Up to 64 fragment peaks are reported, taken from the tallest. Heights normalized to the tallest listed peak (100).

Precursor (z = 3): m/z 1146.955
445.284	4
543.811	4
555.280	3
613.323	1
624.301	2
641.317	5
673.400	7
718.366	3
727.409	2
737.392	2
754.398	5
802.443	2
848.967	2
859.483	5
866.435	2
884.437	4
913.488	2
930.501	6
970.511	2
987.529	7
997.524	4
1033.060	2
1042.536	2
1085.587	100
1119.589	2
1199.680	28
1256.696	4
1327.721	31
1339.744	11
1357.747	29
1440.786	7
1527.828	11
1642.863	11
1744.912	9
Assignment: VQIK(cam)FEQGVIGTPQLTDSIEIPESVEVLGQK (confidence 35%) or (cam)-VQIKFEQGVIGTPQLTDSIEIPESVEVLGQK (confidence 30%) or VQIKFE(cam)QGVIGTPQLTDSIEIPESVEVLGQK (confidence 5%)
These differ only in where the modification sits.
Precursor neutral mass: 3437.843 Da
Fragment ions for the leading candidate:
445.284	4 <y4>
543.811	4 <b9(2+)>
555.280	3 <int PQLTD>
613.323	1 <unknown>
624.301	2 <unknown>
641.317	5 <int PESVEV>
673.400	7 <b5>
718.366	3 <unknown>
727.409	2 <unknown>
737.392	2 <unknown>
754.398	5 <unknown>
802.443	2 <b6>
848.967	2 <unknown>
859.483	5 <y8>
866.435	2 <unknown>
884.437	4 <unknown>
913.488	2 <b7-NH3>
930.501	6 <b7>
970.511	2 <b8-NH3>
987.529	7 <b8>
997.524	4 <unknown>
1033.060	2 <unknown>
1042.536	2 <unknown>
1085.587	100 <y10>
1119.589	2 <unknown>
1199.680	28 <b10>
1256.696	4 <b11>
1327.721	31 <y12>
1339.744	11 <b12-H2O>
1357.747	29 <b12>
1440.786	7 <y13>
1527.828	11 <y14>
1642.863	11 <y15>
1744.912	9 <unknown>

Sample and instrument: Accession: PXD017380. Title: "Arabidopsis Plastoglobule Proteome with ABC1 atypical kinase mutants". Derived from Arabidopsis thaliana. Sample conditions: strain: Col-0; time: 2.5 weeks growth; medium: soil, 16 hour photoperiod. Enzyme used for proteolysis: trypsin. Instrument used: Q Exactive.